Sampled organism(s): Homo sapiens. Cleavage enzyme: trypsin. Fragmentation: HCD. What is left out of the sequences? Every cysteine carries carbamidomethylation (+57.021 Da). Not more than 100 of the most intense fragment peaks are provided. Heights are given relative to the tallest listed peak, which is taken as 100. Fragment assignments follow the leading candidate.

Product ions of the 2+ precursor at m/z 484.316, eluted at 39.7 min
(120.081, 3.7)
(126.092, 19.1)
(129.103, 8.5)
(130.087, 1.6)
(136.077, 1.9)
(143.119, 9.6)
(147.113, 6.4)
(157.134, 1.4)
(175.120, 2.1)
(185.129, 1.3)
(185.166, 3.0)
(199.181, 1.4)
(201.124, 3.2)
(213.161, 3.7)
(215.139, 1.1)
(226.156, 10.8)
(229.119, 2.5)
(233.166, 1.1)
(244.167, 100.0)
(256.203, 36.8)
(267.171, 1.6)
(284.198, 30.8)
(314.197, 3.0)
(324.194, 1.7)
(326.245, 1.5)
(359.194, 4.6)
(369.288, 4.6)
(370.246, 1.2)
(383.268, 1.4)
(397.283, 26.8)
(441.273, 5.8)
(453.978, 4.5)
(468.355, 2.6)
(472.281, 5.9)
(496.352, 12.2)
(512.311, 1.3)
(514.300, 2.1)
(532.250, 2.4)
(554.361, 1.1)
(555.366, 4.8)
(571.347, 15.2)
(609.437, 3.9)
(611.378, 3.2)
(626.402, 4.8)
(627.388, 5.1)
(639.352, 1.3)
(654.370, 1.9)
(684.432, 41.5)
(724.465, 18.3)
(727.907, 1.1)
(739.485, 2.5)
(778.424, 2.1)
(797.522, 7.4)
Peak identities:
129.10,y1-H2O
130.09,y1-NH3
143.12,a1
147.11,y1
185.17,int IV-CO
201.12,int LD-CO
213.16,int IV
226.16,y2-H2O
229.12,int LD
244.17,y2
256.20,a2
267.17,b2-NH3
284.20,b2
326.25,int LIV
359.19,y3
369.29,a3
397.28,b3
441.27,int IVLD
468.36,a4
472.28,y4
496.35,b4
571.35,y5
609.44,b5
684.43,y6
724.47,b6
797.52,y7
Potential peptides:
1) [Acetyl]-KLIVLDPK [0.98]
PTMs: acetylation on the N-terminus
Chemical formula: C46H82N10O12
Calculated monoisotopic mass: 966.6114 Da
Share of listed intensity explained: 82%
Neutral mass: 966.617 Da